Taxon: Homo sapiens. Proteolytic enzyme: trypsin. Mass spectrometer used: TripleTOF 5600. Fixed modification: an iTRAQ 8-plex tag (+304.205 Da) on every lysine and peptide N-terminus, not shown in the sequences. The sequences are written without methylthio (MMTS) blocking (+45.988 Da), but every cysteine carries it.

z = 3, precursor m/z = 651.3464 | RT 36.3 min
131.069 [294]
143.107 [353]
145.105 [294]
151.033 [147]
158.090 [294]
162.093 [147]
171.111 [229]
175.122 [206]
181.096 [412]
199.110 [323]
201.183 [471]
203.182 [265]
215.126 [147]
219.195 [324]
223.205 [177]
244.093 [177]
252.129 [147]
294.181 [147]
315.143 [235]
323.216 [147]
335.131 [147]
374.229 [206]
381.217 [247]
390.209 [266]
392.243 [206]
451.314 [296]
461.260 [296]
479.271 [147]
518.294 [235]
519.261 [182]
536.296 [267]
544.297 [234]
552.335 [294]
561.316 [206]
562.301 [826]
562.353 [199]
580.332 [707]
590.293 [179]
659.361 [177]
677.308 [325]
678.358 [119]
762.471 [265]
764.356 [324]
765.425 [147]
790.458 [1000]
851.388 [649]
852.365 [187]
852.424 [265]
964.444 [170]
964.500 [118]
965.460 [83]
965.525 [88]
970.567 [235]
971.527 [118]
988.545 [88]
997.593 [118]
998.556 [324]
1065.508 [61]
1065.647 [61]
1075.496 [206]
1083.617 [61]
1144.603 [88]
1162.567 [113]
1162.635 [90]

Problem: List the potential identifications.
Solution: SSTPLPTISSSAENTR
Probability correct: 0.99

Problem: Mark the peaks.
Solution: 790.458 b5, 580.332 b3, 851.388 y8, 677.308 y6, 764.356 y7, 461.260 b2-H2O, 158.090 y1-NH3, 552.335 a3, 390.209 y3, 970.567 b7-H2O, 175.122 y1, 392.243 b1, 519.261 y4, 590.293 y5, 659.361 b4-H2O, 479.271 b2, 1162.567 y11, 988.545 b7, 1065.508 y10, 1083.617 b8-H2O

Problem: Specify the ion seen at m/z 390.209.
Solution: The annotation at m/z 390.209 is y3, which stands for the last 3 residues (NTR), charge 1+.

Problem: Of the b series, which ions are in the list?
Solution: b1, b2, b3, b5 and b7.

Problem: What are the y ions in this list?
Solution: y1, y3, y4, y5, y6, y7, y8, y10 and y11.